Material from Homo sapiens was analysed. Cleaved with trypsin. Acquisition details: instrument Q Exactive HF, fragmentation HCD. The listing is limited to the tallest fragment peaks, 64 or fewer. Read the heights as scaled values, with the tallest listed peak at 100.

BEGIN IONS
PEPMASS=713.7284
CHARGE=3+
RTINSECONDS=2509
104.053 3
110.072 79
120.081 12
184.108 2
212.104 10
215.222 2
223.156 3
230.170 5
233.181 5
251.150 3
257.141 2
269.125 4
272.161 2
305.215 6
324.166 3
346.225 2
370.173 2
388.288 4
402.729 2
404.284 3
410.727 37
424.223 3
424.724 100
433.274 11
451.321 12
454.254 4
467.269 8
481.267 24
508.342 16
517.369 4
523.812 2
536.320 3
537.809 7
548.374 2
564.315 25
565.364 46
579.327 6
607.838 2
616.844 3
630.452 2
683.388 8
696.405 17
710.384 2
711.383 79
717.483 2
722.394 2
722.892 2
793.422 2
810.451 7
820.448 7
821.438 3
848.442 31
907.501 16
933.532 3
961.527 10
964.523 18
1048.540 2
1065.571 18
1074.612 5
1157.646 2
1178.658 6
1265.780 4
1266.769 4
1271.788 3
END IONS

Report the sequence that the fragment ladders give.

The precursor sits at m/z 713.7284 with charge 3+, so the neutral mass is 2138.163 Da.

y ladder from the C-terminus, baseline water + proton = 19.018:
y1 451.321: +432.303 = K(+304.21)
y2 508.342: +57.021 = G
y3 565.364: +57.022 = G
y4 696.405: +131.041 = M
y5 810.451: +114.046 = N
y6 907.501: +97.050 = P
y7 964.523: +57.022 = G
y8 1065.571: +101.048 = T
y9 1178.658: +113.087 = L/I
From the final y ion to the whole peptide (MH+): 960.51 = an open gap

From a start of one proton (1.007), the b ions read from the N-terminal end:
b1 433.274: +432.267 = Q with the terminal +304.21
b2 564.315: +131.041 = M
b3 711.383: +147.068 = F
b4 848.442: +137.059 = H
b5 961.527: +113.085 = L/I
b6 1074.612: +113.085 = L/I

(tmtpro)-QMFHIITGPNMGGK(tmtpro), calculated mass 2138.163 Da, is the peptide that was matched. These steps cannot tell L from I.

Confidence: 0.99
Interpreted peaks: 451.321 is y1 | 508.342 is y2 | 565.364 is y3 | 696.405 is y4 | 810.451 is y5 | 907.501 is y6 | 454.254 is y6++ | 964.523 is y7 | 1065.571 is y8 | 1178.658 is y9 | 433.274 is b1 | 564.315 is b2 | 711.383 is b3 | 848.442 is b4 | 424.724 is b4++ | 961.527 is b5 | 481.267 is b5++ | 1074.612 is b6 | 537.809 is b6++ | 616.844 is b8++ | 722.394 is b10++ | 793.422 is y5-NH3 | 1048.540 is y8-NH3 | 1157.646 is b7-H2O | 579.327 is b7-H2O++ | 607.838 is b8-H2O++ | 536.320 is a2 | 683.388 is a3 | 820.448 is a4 | 933.532 is a5 | 184.108 is int(PN-CO) | 212.104 is int(PN) | 223.156 is int(HI-CO) | 251.150 is int(HI) | 269.125 is int(GPN) | 272.161 is int(ITG) | 370.173 is int(TGPN) | 104.053 is immonium M | 110.072 is immonium H | 120.081 is immonium F | 305.215 is whole tag | 722.892 is b10++ 13C